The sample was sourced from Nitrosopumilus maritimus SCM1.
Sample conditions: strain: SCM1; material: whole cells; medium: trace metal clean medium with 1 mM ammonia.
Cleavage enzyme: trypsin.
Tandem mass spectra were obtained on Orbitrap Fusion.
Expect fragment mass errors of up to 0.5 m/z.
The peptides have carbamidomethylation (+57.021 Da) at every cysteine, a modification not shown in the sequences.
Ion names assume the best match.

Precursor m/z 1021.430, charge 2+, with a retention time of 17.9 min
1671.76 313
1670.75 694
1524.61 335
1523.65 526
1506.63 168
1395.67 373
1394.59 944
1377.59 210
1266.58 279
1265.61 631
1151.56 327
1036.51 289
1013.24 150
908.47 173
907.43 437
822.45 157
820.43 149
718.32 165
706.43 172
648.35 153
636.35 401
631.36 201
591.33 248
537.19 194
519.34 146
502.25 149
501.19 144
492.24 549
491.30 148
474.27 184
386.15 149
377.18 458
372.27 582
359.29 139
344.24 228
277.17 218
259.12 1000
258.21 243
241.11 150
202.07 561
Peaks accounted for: 377.18 y3 | 492.24 y4 | 591.33 y5 | 706.43 y6 | 820.43 y7 | 907.43 y8 | 1036.51 y9 | 1151.56 y10 | 1265.61 y11 | 1394.59 y12 | 1523.65 y13 | 1670.75 y14 | 202.07 b2 | 259.12 b3 | 372.27 b4 | 519.34 b5 | 648.35 b6 | 258.21 y2-H2O | 359.29 y3-H2O | 474.27 y4-H2O | 1377.59 y12-NH3 | 1506.63 y13-NH3 | 241.11 b3-H2O | 501.19 b5-H2O | 502.25 b5-NH3 | 631.36 b6-NH3 | 344.24 a4 | 491.30 a5 | 1013.24 parent-NH3++ | 908.47 y8 isotope | 1266.58 y11 isotope | 1395.67 y12 isotope | 1524.61 y13 isotope | 1671.76 y14 isotope
Peptide: NSGLFEENDESNDVDTEK
Certainty: firm
Modifications: none
Explained intensity: 90%
Bond coverage: 14 of 17
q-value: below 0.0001
Observed mass: 2040.845 Da
Order taken from the database: N1-S2, T16-K18